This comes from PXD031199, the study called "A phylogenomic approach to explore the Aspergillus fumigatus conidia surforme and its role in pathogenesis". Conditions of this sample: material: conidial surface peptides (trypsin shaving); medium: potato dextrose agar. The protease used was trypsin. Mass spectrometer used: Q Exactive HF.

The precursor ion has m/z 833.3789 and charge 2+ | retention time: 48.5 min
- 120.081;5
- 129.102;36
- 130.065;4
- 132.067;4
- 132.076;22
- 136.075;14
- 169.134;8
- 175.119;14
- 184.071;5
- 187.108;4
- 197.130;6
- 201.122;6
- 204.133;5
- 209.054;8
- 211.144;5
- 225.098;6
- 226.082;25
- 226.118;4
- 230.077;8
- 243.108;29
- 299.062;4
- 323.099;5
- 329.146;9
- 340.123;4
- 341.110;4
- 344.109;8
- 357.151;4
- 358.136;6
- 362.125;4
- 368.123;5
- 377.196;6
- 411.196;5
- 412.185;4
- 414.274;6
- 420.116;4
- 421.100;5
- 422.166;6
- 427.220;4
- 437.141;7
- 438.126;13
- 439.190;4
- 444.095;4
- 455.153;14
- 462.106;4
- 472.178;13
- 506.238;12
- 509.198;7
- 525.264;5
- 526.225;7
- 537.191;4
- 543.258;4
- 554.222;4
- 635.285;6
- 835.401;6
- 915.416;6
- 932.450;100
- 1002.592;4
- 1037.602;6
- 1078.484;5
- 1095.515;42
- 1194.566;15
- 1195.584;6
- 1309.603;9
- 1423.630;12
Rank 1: NQNDVYPSLEEMAR, 99%
Elemental formula: C69H108N20O26S | Calculated mass: 1664.7464 Da | Mass error: -1.9 ppm | Backbone bonds with an ion: 10 of 13 | Order taken from the database: N1-Q2, S8-L9, M12-A13
Ions assigned: 136.075 [Imm-Y]; 175.119 [y(1)]; 201.122 [int(SL)]; 225.098 [b(2)-H2O]; 226.082 [b(2)-NH3]; 230.077 [int(ND)]; 243.108 [b(2)]; 329.146 [int(NDV)]; 340.123 [b(3)-NH3]; 357.151 [b(3)]; 358.136 [int(QND)]; 377.196 [y(3)]; 427.220 [int(PSLE)]; 455.153 [b(4)-NH3]; 472.178 [b(4)]; 506.238 [y(4)]; 554.222 [b(5)-NH3]; 635.285 [y(5)]; 835.401 [y(7)]; 915.416 [y(8)-NH3]; 932.450 [y(8)]; 1078.484 [y(9)-NH3]; 1095.515 [y(9)]; 1309.603 [y(11)]